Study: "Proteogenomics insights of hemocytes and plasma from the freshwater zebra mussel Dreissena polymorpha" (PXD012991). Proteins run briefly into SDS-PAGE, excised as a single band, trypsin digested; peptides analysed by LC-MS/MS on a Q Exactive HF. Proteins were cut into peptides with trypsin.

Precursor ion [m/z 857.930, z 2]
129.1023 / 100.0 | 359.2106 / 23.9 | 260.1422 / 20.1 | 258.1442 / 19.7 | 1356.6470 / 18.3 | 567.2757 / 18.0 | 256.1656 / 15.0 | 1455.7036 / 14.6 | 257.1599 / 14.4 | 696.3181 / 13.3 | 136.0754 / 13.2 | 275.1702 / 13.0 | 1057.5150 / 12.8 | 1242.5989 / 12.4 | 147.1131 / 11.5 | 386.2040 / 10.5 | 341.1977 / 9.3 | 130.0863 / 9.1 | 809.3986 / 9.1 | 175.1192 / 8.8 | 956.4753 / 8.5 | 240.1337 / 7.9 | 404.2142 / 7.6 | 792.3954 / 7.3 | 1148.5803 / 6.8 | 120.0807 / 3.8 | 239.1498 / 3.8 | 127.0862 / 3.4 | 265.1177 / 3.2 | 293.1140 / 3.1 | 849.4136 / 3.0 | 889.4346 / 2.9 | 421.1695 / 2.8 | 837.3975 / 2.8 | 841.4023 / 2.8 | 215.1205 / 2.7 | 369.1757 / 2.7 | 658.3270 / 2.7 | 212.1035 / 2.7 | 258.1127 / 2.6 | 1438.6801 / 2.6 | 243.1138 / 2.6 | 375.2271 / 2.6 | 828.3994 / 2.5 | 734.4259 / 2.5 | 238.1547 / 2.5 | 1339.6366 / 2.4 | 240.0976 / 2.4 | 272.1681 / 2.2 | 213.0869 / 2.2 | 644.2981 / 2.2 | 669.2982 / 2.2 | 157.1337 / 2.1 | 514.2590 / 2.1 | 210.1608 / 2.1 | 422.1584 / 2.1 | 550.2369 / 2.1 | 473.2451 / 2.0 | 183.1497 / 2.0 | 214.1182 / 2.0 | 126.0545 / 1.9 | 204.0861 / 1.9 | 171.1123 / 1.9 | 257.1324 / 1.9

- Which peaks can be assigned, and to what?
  [(129.1023, "y1-H2O+"), (359.2106, "b3+"), (260.1422, "b2+"), (258.1442, "y2-NH3+"), (1356.6470, "y11+"), (567.2757, "y4+"), (1455.7036, "y12+"), (257.1599, "y2-H2O+"), (696.3181, "y5+"), (136.0754, "imm(Y)"), (275.1702, "y2+"), (1057.5150, "y8+"), (1242.5989, "y10+"), (147.1131, "y1+"), (386.2040, "y3-H2O+"), (341.1977, "b3-H2O+"), (130.0863, "y1-NH3+"), (809.3986, "y6+"), (956.4753, "y7+"), (404.2142, "y3+"), (792.3954, "y13++"), (1148.5803, "b10+"), (120.0807, "imm(F)"), (265.1177, "internal EY-CO"), (293.1140, "internal EY"), (849.4136, "prec-NH3++"), (889.4346, "b8-NH3+"), (421.1695, "internal YEQ"), (658.3270, "b6+"), (1438.6801, "y12-NH3+"), (243.1138, "b2-NH3+"), (1339.6366, "y11-NH3+"), (473.2451, "b4+"), (214.1182, "internal VN")]

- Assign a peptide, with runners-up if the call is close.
  MKVNGQTFLEYEQK 99%

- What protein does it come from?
  Galectin (DPMN_087444, A0A9D4KST6), residues 110 to 123.

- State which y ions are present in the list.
  y1, y2, y3, y4, y5, y6, y7, y8, y10, y11, y12 and y13.

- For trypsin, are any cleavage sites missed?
  Yes, 1; the enzyme did not cut after K2.

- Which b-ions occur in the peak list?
  b2, b3, b4, b6 and b10.